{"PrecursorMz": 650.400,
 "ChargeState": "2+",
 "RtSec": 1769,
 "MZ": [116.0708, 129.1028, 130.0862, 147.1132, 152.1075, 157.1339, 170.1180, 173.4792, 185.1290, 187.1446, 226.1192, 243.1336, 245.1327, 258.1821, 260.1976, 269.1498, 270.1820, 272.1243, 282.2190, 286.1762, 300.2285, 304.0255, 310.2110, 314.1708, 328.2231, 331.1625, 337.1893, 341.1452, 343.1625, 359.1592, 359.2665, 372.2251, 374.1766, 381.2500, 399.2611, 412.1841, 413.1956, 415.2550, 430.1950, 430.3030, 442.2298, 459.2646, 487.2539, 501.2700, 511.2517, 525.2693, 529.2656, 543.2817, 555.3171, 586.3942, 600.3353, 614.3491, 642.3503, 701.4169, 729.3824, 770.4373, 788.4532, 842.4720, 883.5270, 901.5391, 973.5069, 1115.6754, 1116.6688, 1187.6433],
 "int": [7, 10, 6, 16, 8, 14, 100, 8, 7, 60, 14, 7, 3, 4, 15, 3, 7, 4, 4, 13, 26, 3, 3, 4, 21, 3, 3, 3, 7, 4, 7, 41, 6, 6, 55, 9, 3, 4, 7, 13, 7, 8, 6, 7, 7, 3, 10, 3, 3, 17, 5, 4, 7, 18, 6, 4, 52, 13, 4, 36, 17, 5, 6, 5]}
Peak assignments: y1 = 147.11 | y2 = 260.20 | y3 = 359.27 | y4 = 430.30 | y6 = 586.39 | y7 = 701.42 | y8 = 788.45 | y9 = 901.54 | y10 = 1115.68 | b2 = 185.13 | b3 = 399.26 | y1-H2O = 129.10 | y1-NH3 = 130.09 | y8-H2O = 770.44 | y9-H2O = 883.53 | b3-H2O = 381.25 | a2 = 157.13 | int VAV = 270.18 | int DGV = 272.12 | int DGVA = 343.16 | int SDGV = 359.16 | int K[hydroxyisobutyryl]LS = 415.26
Plausible peptides:
* LAK[hydroxyisobutyryl]LSDGVAVLK | highly likely, 90%
Modifications: hydroxyisobutyrylation on K3 | Chemical formula: C59H106N14O18 | Matched intensity: 39% | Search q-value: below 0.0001 | Source protein: 60 kDa heat shock protein, mitochondrial (Hspd1, P63038) | Protein positions: 394-405 | Neutral mass: 1298.785 Da

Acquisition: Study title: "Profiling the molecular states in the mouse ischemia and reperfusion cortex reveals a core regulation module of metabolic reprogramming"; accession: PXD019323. Source species: Mus musculus. Brain tissue lysed in 8 M urea, reduced, alkylated, trypsin digested; lactylpeptides enriched with pan anti-lactyllysine antibody beads; nanoLC (EASY-nLC 1000, 15 cm C18) on Q Exactive Plus, DDA top 12. Digest: trypsin. Instrument: Q Exactive Plus, HCD.